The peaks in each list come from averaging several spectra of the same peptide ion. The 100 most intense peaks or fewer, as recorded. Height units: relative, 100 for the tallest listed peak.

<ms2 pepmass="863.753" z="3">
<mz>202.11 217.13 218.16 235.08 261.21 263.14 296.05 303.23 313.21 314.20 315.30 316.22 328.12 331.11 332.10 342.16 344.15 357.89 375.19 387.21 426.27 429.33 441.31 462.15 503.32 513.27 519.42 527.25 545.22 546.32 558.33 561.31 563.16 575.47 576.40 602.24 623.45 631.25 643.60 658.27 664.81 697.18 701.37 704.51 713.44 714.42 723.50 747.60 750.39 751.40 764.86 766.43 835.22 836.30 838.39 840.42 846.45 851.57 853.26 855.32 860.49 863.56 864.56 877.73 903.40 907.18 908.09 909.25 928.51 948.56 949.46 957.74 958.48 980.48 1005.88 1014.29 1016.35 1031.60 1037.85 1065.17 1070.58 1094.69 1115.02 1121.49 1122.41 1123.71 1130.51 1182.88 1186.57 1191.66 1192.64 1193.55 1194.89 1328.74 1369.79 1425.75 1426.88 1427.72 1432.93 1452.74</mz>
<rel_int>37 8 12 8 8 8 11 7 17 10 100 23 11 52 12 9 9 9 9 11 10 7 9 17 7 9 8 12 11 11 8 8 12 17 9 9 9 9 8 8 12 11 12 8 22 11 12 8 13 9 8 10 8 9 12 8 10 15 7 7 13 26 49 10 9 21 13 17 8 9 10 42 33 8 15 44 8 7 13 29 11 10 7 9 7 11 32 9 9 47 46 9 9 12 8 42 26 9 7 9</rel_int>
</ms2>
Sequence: NSEMTLTSNWPHPSFLGDFLPAK
Estimated confidence: high
Calculated mass: 2588.2370 Da
Intensity explained: 43%
Bond coverage: 14 of 22
Protein match: Inner membrane protein CreD (creD, P08369)
Residues: 217-239
Organism: Escherichia coli
Assigned peaks:
| m/z | ion |
|---|---|
| 202.11 | b2 |
| 218.16 | y2 |
| 303.23 | a3 |
| 315.30 | y3 |
| 331.11 | b3 |
| 462.15 | b4 |
| 545.22 | b5-H2O |
| 558.33 | y5-NH3 |
| 563.16 | b5 |
| 575.47 | y5 |
| 576.40 | y5 isotope |
| 631.25 | b11++ |
| 658.27 | b6-H2O |
| 664.81 | y12++ |
| 713.44 | y13++ |
| 860.49 | y8 |
| 907.18 | y16++ |
| 957.74 | y17++ |
| 1014.29 | y18++ |
| 1094.69 | y10 |
| 1130.51 | y20++ |
| 1186.57 | b21++ |
| 1191.66 | y11 |
| 1194.89 | y21++ |
| 1328.74 | y12 |
| 1425.75 | y13 |
| 1426.88 | y13 isotope |

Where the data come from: The sample was sourced from Escherichia coli. Peptide fragmentation: HCD. Expect fragment mass errors of up to 0.5 m/z.